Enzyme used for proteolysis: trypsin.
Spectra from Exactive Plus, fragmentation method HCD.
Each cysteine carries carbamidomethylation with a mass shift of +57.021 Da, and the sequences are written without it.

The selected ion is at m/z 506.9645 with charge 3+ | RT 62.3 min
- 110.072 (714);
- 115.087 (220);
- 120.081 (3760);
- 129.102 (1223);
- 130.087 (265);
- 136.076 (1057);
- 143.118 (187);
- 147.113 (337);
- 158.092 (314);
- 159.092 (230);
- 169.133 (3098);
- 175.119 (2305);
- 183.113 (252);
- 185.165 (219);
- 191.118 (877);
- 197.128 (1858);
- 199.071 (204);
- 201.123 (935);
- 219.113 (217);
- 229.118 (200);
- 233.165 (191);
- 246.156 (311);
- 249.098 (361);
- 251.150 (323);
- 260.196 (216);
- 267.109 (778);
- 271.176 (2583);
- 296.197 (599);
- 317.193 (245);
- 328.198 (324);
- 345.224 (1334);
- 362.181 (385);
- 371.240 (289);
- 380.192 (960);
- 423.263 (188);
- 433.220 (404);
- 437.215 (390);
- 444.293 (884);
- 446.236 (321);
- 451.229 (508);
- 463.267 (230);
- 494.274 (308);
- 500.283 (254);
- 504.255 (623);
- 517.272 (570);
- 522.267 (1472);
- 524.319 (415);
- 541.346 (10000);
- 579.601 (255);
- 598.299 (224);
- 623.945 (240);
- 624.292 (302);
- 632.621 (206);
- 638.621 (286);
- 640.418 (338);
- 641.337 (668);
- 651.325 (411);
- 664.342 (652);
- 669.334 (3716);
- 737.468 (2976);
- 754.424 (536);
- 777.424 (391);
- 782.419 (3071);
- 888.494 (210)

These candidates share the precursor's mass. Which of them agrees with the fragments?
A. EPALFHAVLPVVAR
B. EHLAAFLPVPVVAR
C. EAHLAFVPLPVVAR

Choice B, EHLAAFLPVPVVAR. Tally of matched b and y ions: 6 for A, 14 for B and 9 for C.

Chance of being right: 99%
Matched peaks:
175.12 y1 +R
246.16 y2 +A
345.22 y3 +V
444.29 y4 +V
541.35 y5 +P
271.18 y5++
640.42 y6 +V
737.47 y7 +P
267.11 b2 +EH
380.19 b3 +L
451.23 b4 +A
522.27 b5 +A
669.33 b6 +F
782.42 b7 +L
158.09 y1-NH3
328.20 y3-NH3
524.32 y5-NH3
249.10 b2-H2O
362.18 b3-H2O
433.22 b4-H2O
504.26 b5-H2O
651.33 b6-H2O
494.27 a5
641.34 a6
754.42 a7
169.13 internal PV-CO
191.12 internal AF-CO
197.13 internal PV
219.11 internal AF
251.15 internal HL
296.20 internal VPV
110.07 imm(H)
120.08 imm(F)